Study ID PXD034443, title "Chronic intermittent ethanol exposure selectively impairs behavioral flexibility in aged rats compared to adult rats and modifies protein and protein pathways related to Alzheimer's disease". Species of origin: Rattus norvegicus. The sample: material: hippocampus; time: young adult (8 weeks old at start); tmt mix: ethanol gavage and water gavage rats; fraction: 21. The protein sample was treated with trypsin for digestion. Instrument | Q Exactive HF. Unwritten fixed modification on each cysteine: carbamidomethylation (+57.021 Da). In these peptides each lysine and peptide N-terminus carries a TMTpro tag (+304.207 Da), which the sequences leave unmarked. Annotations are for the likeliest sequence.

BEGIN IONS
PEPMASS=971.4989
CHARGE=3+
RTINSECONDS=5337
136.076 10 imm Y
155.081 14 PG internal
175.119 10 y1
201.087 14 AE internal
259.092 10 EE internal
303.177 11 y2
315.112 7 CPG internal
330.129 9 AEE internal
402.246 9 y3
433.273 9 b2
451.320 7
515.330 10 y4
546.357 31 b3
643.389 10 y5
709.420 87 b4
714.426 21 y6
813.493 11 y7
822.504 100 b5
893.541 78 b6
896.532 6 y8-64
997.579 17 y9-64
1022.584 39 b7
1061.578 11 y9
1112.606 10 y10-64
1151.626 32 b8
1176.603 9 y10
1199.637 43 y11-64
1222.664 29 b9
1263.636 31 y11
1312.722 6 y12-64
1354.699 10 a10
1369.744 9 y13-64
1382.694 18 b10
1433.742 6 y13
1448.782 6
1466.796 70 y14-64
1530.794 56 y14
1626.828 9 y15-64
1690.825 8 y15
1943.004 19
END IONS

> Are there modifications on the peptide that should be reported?
Yes. To report: oxidation on M17.

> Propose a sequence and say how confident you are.
GAIYLAEEACPGISDTM[+15.9949]VAQLVQR [99%]

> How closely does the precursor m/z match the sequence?
The m/z should be 971.4987 in theory, so the error is +0.2 ppm.